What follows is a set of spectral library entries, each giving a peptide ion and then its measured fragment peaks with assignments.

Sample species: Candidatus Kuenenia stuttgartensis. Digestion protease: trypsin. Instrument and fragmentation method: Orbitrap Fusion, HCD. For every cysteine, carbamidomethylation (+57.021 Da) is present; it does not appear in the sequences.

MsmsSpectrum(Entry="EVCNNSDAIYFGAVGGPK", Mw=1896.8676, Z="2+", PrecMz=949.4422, x=[123.76,123.91,133.04,139.85,147.87,148.86,148.87,148.89,158.95,158.98,159.18,160.04,170.10,170.18,178.05,182.47,182.55,182.73,183.11,196.24,196.42,201.12,210.03,211.11,211.93,229.01,229.14,229.23,244.17,248.60,260.04,270.58,270.69,275.08,301.19,358.21,371.14,372.10,389.13,389.15,457.28,459.22,528.32,574.16,582.20,585.34,591.19,599.23,628.17,645.19,686.26,732.41,784.26,801.29,855.30,873.31,895.47,1008.56,1079.59,1194.62,1281.65,1378.67,1395.70,1509.74], relInt=[0.038,0.040,0.187,0.039,0.039,0.039,0.041,0.039,0.045,0.040,0.040,0.050,0.048,0.047,0.536,0.043,0.038,0.039,0.051,0.039,0.039,0.110,0.230,0.039,0.047,0.042,0.037,0.045,0.065,0.038,0.049,0.041,0.039,0.130,0.073,0.303,0.120,0.075,0.081,0.060,0.164,0.095,0.052,0.048,0.051,0.367,0.052,0.050,0.042,0.044,0.049,0.413,0.041,0.038,0.047,0.040,1.000,0.398,0.295,0.277,0.314,0.038,0.156,0.120], assignment=["","","Imm-C(cam)","","","","","","","","","","","","","","","","","","","a2","","b2-H2O","","","","","y2","","","","","int CN","y3","y4","b3-H2O","","int CNN","b3","y5","","y6","","","y7","","b5-H2O","","","b6-H2O","y8","","b7-H2O","","b8-NH3","y9","y10","y11","y12","y13","y14-NH3","y14","y15"])
Probability correct: 0.99

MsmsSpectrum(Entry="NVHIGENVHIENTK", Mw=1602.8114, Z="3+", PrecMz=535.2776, x=[129.10,130.09,141.10,147.11,169.10,178.05,186.12,187.15,201.09,210.03,214.12,215.14,223.16,237.14,245.08,248.16,251.15,299.06,301.12,333.17,334.15,351.18,362.21,365.20,371.20,394.20,464.24,464.26,473.24,477.76,478.28,491.25,500.59,500.75,509.25,515.26,529.61,537.24,551.26,570.79,572.28,577.35,604.33,622.34,624.28,625.28,626.28,627.33,632.32,648.39,650.33,695.86,738.37,739.37,741.39,764.37,787.39,850.45,853.39,854.40,863.44,955.44,1140.57,1253.66], relInt=[0.364,0.148,0.108,0.197,0.176,0.630,1.000,0.179,0.125,0.134,0.107,0.107,0.625,0.146,0.097,0.137,0.432,0.089,0.090,0.318,0.101,0.539,0.182,0.091,0.336,0.171,0.948,0.165,0.125,0.089,0.141,0.374,0.267,0.132,0.177,0.088,0.107,0.111,0.124,0.635,0.111,0.168,0.693,0.111,0.114,0.186,0.211,0.525,0.129,0.087,0.507,0.570,0.131,0.160,0.621,0.277,0.097,0.098,0.240,0.554,0.231,0.244,0.420,0.093], assignment=["y1-H2O","y1-NH3","","y1","","","a2","","","","b2","","int HI-CO","int VH","","y2","int HI","","int GEN","b3-H2O","b3-NH3","b3","y3","","y6 2+","","y12 3+","b4","y4-H2O","y8 2+","","y4","","b9 2+","","","prec-NH3 3+","","","y10 2+","","","y5","a6","","","","y11 2+","b6-H2O","","b6","y12 2+","","","y6","b7","","","","","b8","","y10","y11"])
Probability correct: 0.99